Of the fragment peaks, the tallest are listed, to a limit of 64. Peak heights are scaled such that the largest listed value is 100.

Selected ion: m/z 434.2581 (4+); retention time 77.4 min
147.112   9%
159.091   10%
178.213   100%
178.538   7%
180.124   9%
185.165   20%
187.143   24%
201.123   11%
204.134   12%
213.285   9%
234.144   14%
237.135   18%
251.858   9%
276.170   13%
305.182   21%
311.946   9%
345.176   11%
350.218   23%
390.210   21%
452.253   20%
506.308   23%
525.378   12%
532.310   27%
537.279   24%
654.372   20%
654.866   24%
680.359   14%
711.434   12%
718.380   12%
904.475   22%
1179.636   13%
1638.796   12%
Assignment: LVTIKFKWWGLQSK (99%)
PTMs: none
Calculated monoisotopic mass: 1733.0028 Da
Precursor mass error: +0.3 ppm
Intensity explained: 27%
Bonds covered: 7 of 13
Protein: Phosphatidylinositol transfer protein beta isoform (PITPNB, P48739)
Location: 195-208
Neutral mass: 1733.003 Da
Residues whose order the peaks leave open: L1-I4, F6-K7, G10-Q12
Assigned peaks: y1 = 147.112, y2 = 234.144, y5 = 532.310, y6 = 718.380, y7 = 904.475, y9 = 1179.636, y10++ = 654.372, y3-NH3 = 345.176, a2 = 185.165, W immonium = 159.091
Looks chimeric with: VHLVGIDIFTGK (3+), giving y2 = 204.134, b2 = 237.135, y3 = 305.182, b3 = 350.218, y4 = 452.253, b5 = 506.308, y6 = 680.359

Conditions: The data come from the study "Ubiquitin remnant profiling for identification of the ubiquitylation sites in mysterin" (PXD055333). Organism: Homo sapiens. The peptides result from digestion with trypsin. These are HCD spectra acquired on Orbitrap Fusion Lumos.